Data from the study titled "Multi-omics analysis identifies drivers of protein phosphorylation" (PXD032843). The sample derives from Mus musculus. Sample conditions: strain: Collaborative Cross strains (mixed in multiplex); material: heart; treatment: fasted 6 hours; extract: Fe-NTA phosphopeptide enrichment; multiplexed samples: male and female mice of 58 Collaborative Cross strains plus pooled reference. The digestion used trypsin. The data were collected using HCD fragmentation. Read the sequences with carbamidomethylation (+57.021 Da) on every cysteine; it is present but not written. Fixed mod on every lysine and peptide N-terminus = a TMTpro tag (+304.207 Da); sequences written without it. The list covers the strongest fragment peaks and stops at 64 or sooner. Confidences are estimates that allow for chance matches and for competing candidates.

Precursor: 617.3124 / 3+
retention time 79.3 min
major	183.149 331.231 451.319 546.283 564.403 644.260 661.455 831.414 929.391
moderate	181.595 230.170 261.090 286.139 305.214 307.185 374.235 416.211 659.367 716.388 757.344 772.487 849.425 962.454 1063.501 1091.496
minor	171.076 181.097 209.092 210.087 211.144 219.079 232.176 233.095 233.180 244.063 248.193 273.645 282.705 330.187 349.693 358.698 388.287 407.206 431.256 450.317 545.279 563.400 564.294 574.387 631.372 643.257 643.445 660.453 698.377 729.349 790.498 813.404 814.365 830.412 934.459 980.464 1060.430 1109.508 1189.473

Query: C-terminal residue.
Lysine, K.

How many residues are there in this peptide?
Number of residues: 11.

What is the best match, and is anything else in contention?
S(+79.97)GDLGDMEPLK, secure, 99%

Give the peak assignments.
y1	451.319
y2	564.403
y2^2	282.705
y3	661.455
y3^2	331.231
y4	790.498
b3	644.260
b4	757.344
b5	814.365
b6	929.391
b7	1060.430
b8	1189.473
y3-H2O	643.445
y4-H2O	772.487
b2-H3PO4	431.256
b3-H3PO4	546.283
b4-H3PO4	659.367
b5-H3PO4	716.388
b6-H3PO4	831.414
b7-H3PO4	962.454
b8-H3PO4	1091.496
a4	729.349
int(PL-CO)	183.149
int(PL)	211.144
int(ME-CO)	233.095
int(ME)	261.090
int(GDL)	286.139
tag ion	305.214